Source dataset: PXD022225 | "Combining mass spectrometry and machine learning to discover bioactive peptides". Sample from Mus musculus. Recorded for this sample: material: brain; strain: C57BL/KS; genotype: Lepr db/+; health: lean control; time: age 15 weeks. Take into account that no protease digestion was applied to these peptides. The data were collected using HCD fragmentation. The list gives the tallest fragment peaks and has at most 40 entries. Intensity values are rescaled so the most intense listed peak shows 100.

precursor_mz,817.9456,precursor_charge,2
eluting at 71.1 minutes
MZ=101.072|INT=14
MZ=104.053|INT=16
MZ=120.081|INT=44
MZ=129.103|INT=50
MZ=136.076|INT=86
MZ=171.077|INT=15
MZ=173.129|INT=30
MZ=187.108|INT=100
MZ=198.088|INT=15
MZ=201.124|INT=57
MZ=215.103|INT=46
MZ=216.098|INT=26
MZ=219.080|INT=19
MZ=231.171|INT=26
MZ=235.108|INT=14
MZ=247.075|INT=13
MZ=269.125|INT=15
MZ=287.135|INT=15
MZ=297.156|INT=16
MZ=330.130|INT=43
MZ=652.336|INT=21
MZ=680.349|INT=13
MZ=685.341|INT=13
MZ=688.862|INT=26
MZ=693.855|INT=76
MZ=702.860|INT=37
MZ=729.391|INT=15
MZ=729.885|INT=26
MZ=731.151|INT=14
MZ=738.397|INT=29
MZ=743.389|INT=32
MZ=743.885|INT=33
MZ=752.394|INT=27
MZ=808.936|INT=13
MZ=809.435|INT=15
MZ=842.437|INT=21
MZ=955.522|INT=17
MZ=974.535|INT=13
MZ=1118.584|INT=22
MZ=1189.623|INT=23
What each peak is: imm(Y) = 136.08, int. TV-CO = 173.13, a2 = 187.11, int. NT-H2O = 198.09, int. TV = 201.12, b2 = 215.10, int. NT = 216.10, y2 = 231.17, int. YA = 235.11, int. ANT-H2O = 269.13, int. ANT = 287.14, b3 = 330.13, b11 2+ = 652.34, b12-H2O 2+ = 693.86, b12 2+ = 702.86, b13-H2O 2+ = 743.39, b13-NH3 2+ = 743.89, b13 2+ = 752.39, prec-H2O 2+ = 808.94, prec-NH3 2+ = 809.44, b7 = 842.44, b8 = 955.52, b9 = 1118.58, b10 = 1189.62
Top hit: DVDIRKDLYANTVL (prob. 0.99)
Mods: none
Formula: C72H119N19O24
Precursor error: +5.6 ppm
Share of listed intensity explained: 71%
Bonds covered: 9 of 13
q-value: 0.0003